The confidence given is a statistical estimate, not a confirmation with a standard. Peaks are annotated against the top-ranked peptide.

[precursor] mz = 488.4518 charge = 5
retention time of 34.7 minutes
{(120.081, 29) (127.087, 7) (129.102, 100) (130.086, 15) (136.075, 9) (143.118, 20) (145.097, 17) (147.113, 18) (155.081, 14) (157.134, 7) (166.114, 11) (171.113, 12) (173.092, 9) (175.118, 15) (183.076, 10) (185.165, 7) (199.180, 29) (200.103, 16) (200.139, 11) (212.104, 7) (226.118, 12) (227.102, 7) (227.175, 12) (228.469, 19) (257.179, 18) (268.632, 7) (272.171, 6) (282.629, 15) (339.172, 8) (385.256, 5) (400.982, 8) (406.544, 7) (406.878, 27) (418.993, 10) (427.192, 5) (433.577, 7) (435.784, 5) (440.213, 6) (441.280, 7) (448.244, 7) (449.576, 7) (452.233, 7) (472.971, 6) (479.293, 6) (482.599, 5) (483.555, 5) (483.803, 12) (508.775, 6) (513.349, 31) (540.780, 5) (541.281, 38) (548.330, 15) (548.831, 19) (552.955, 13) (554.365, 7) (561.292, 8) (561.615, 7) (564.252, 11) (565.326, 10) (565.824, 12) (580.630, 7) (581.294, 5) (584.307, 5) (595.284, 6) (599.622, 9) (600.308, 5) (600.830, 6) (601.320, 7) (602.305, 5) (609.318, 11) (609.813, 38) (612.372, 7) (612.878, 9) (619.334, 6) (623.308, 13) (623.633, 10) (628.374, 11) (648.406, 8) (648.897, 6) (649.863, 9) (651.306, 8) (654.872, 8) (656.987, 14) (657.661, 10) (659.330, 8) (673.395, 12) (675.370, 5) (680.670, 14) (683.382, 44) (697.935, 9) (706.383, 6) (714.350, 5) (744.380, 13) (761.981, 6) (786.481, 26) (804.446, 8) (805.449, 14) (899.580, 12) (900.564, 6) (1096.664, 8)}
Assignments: 175.118 is y1 +R, 166.114 is y2^2 +R, 452.233 is y8^2, 595.284 is y11^2 +GND, 659.330 is y12^2 +K, 744.380 is y14^2 +GL, 599.622 is y17^3 +N[Deamidated]GH, 623.308 is y18^3 +A, 656.987 is y19^3 +T, 680.670 is y20^3 +A, 714.350 is y21^3 +T, 227.175 is b2 +LL, 561.292 is b12^2, 199.180 is a2
Proposed peptide: LLATATAN[Deamidated]GHGLKGNDESAGLDRR
Posterior probability: 80%
Also possible: something unlisted (confidence 20%)
Neutral mass: 2437.223 Da

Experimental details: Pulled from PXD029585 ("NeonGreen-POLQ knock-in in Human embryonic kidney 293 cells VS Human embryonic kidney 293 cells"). The biological material was derived from Homo sapiens. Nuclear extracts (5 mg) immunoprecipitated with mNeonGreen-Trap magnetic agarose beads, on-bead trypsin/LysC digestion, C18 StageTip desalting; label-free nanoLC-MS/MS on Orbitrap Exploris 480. Experimental condition: strain: HEK-293T; material: nuclear extract; extract: mNeonGreen-Trap immunoprecipitation. The enzyme used for digestion was trypsin. Setup: Orbitrap Exploris 480, HCD.